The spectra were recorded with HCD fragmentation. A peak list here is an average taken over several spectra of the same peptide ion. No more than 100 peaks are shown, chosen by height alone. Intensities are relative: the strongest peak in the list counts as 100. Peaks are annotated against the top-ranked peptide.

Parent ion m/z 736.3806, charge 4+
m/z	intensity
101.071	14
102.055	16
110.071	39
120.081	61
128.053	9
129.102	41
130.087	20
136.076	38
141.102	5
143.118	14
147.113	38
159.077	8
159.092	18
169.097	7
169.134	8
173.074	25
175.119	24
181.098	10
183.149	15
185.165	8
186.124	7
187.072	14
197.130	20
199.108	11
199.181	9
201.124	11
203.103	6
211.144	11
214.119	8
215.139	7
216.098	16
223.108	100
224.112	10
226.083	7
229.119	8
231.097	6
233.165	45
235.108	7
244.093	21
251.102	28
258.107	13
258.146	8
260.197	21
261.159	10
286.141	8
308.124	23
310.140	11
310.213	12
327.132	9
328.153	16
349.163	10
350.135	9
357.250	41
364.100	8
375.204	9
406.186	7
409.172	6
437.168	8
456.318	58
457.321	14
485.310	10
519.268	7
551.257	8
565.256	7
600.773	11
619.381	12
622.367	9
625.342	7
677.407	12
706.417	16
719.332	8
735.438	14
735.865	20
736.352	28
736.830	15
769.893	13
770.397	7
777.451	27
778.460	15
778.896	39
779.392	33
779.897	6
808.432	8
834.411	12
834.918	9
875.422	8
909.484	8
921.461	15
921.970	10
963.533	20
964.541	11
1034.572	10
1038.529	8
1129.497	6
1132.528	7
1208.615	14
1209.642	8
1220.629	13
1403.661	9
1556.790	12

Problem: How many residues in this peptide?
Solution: Length: 29 residues.

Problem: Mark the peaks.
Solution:
147.113,y1+ +K
260.197,y2+ +L
357.250,y3+ +P
485.310,y5+ +GA
622.367,y6+ +H
808.432,y8+ +GE
909.484,y9+ +T
1038.529,y10+ +E
1208.615,y12+ +GI
1556.790,y16+
778.896,y16++
921.461,y19++ +GVE
261.159,b2+ +FI
375.204,b3+ +N
719.332,b6+ +ETN
875.422,b8+ +VG
129.102,y1-H2O+
130.087,y1-NH3+
769.893,y16-H2O++
834.411,y17-H2O++
233.165,a2+
286.141,internal-GVE
349.163,internal-PGGH
406.186,internal-PGGHG
519.268,internal-PGGHGI
102.055,imm. E
110.071,imm. H
120.081,imm. F
770.397,y16-H2O++ isotope
779.392,y16++ isotope
779.897,y16++ 2nd isotope
834.918,y17-H2O++ isotope
921.970,y19++ isotope

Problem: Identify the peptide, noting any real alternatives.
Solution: FINETNVGLIGVEPGGHGIETGEHGAPLK
Reliability: very strong

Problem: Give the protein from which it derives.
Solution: Tryptophan synthase beta chain (trpB, P0A879), residues 244 to 272.